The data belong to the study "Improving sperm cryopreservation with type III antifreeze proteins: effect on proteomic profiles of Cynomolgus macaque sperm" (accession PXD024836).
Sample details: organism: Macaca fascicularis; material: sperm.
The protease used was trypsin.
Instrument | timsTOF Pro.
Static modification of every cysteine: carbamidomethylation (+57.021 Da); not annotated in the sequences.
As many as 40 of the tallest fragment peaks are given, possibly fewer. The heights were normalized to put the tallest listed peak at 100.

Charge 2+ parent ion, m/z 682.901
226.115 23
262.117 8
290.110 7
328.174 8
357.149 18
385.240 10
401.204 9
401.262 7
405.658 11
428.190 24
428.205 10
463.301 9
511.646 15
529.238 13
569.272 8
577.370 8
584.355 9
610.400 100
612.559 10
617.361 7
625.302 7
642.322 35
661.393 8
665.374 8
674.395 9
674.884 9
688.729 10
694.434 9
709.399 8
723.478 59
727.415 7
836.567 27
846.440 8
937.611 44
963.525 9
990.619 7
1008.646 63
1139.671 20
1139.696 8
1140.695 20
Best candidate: PQMATLLPLRPK
Assignment confidence: near certain, 99%
PTMs: none; Share of listed intensity explained: 63%; Backbone bonds with an ion: 6 of 11; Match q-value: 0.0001; Peptide ends: one end was not made by the enzyme; Stretches of unproven order: P1-Q2, P8-K12
Peak labels:
610.40 → y(5)
723.48 → y(6) +L
836.57 → y(7) +L
937.61 → y(8) +T
1008.65 → y(9) +A
1139.70 → y(10) +M
226.12 → b(2) +PQ
357.15 → b(3) +M
428.19 → b(4) +A
529.24 → b(5) +T
642.32 → b(6) +L
990.62 → y(9)-18
625.30 → b(6)-17
674.40 → precursor-17(2+)